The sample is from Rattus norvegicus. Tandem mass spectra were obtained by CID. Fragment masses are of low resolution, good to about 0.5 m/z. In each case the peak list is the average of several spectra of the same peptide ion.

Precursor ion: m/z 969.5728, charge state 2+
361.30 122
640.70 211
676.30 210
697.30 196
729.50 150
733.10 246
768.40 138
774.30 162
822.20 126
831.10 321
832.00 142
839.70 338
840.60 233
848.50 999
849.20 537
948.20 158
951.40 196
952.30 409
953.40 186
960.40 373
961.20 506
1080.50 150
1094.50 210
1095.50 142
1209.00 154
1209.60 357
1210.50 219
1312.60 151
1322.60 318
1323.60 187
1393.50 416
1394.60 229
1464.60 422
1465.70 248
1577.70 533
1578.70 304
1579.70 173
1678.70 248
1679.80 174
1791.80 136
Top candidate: LEAQLAGLRQELAALTLK
Probability correct: 0.99
Other possibilities: -
PTMs: none | Formula: C86H152N24O26
Ions assigned: 361.30 y3; 697.30 b13 2+; 729.50 y7; 768.40 a8; 839.70 b16 2+ or y16-H2O 2+; 848.50 y16 2+; 952.30 b9; 953.40 b9 isotope; 960.40 prec-H2O 2+; 961.20 prec-NH3 2+; 1080.50 b10; 1209.60 b11; 1210.50 b11 isotope; 1312.60 y12; 1322.60 b12; 1323.60 b12 isotope; 1393.50 b13; 1394.60 b13 isotope; 1464.60 b14; 1465.70 b14 isotope; 1577.70 b15; 1578.70 b15 isotope; 1678.70 b16; 1679.80 b16 isotope; 1791.80 b17